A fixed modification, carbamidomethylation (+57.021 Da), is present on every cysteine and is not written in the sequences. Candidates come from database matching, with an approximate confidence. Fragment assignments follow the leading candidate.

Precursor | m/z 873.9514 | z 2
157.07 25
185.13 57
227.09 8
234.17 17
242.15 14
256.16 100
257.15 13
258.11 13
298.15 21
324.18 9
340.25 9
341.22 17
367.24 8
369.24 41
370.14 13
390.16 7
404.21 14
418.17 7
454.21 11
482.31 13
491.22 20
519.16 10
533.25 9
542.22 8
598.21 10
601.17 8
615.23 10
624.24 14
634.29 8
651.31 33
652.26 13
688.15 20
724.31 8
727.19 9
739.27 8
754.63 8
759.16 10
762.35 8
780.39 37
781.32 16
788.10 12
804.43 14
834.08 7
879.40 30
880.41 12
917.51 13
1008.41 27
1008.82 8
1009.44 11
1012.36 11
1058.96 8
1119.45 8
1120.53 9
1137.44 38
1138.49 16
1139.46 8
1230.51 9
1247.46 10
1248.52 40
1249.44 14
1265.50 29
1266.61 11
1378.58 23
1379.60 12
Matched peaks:
y2 +SK: 234.17
y4 +GI: 404.21
y5 +S: 491.22
y6 +C: 651.31
y7 +E: 780.39
y8 +V: 879.40
y9 +E: 1008.41
y10 +E: 1137.44
y11 +Q: 1265.50
y12 +L: 1378.58
b2 +AI: 185.13
b3 +A: 256.16
b4 +L: 369.24
b5 +L: 482.31
b7 +QE: 739.27
y6-NH3: 634.29
y7-H2O: 762.35
y10-H2O: 1119.45
y11-NH3: 1248.52
a2: 157.07
a4: 341.22
b4 isotope: 370.14
y6 isotope: 652.26
y7 isotope: 781.32
y8 isotope: 880.41
y10 isotope: 1138.49
y11-NH3 isotope: 1249.44
y11 isotope: 1266.61
y12 isotope: 1379.60
Putative peptide: AIALLQEEVECSGISK - firm
Modified residues: only the fixed ones; Chemical formula: C74H127N19O27S; Calculated monoisotopic mass: 1745.8870 Da; Precursor mass error: +0.7 ppm; Matched intensity: 66%; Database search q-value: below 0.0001; From protein: 2-amino-4-hydroxy-6-hydroxymethyldihydropteridine diphosphokinase (Tery_0688, Q118E9); Location: 155-170; Precursor neutral mass: 1745.888 Da; Order taken from the database: A1-I2, G13-I14, S15-K16

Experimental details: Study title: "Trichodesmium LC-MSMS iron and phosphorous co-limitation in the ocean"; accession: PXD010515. The sample was taken from Trichodesmium erythraeum IMS101. Sample details: strain: IMS101. Protease: trypsin. The instrument was Orbitrap Fusion. Fragment tolerance: 0.5 m/z.